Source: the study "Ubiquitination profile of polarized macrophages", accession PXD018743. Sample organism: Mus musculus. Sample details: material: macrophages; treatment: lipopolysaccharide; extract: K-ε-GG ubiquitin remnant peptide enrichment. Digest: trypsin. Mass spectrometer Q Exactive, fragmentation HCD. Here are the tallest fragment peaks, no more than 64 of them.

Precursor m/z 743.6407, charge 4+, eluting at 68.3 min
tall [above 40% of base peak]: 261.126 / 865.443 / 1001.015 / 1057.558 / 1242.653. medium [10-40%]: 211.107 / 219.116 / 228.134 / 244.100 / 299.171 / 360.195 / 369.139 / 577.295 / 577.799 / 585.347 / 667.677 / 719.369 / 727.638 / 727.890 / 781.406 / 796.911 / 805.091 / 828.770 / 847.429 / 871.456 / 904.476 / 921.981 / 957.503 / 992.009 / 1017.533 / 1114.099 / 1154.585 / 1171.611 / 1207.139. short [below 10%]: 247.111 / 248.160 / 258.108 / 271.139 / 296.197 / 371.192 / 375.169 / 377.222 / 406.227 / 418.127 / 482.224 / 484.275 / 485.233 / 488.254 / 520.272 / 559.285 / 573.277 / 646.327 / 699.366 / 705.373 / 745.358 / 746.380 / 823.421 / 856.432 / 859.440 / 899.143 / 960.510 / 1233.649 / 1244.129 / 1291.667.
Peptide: LM[Oxidation]VQAADLLSAIHTSLHHGIQAQNGTTK
Posterior probability: 99%
Close rivals: none
Formula: C127H211N39O41S
Error: -0.3 ppm
Intensity explained: 83%
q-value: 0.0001
Protein match: N-alpha-acetyltransferase 35, NatC auxiliary subunit (Naa35, Q6PHQ8)
Neutral mass: 2970.534 Da
Residues whose order the peaks leave open: L1-M2, S15-L16, A22-Q23, G25-T26, T27-K28
What each peak is:
m/z 219.116: internal-M[Oxidation]V-28
m/z 228.134: internal-VQ
m/z 247.111: internal-M[Oxidation]V
m/z 248.160: y2
m/z 258.108: internal-AAD
m/z 261.126: b2
m/z 271.139: internal-QAA
m/z 296.197: b3-64
m/z 299.171: internal-VQA
m/z 360.195: b3
m/z 371.192: internal-AADL
m/z 375.169: internal-M[Oxidation]VQ
m/z 406.227: y4
m/z 488.254: b4
m/z 520.272: y5
m/z 559.285: b5
m/z 577.295: y16(3+)
m/z 577.799: y11(2+)
m/z 646.327: y12(2+)
m/z 667.677: y19(3+)
m/z 705.373: y20(3+)
m/z 719.369: y7
m/z 727.638: parent-64(4+)
m/z 727.890: parent-64(4+)+i
m/z 745.358: b7
m/z 746.380: y14(2+)
m/z 781.406: y22(3+)
m/z 796.911: y15(2+)
m/z 805.091: y23(3+)
m/z 828.770: y24(3+)
m/z 847.429: y8
m/z 856.432: y16-18(2+)
m/z 865.443: y16(2+)
m/z 871.456: y25(3+)
m/z 904.476: y26(3+)
m/z 921.981: y17(2+)
m/z 957.503: y18(2+)
m/z 960.510: y9
m/z 992.009: y19-18(2+)
m/z 1001.015: y19(2+)
m/z 1017.533: y10
m/z 1057.558: y20(2+)
m/z 1114.099: y21(2+)
m/z 1154.585: y11
m/z 1171.611: y22(2+)
m/z 1207.139: y23(2+)
m/z 1233.649: y24-18(2+)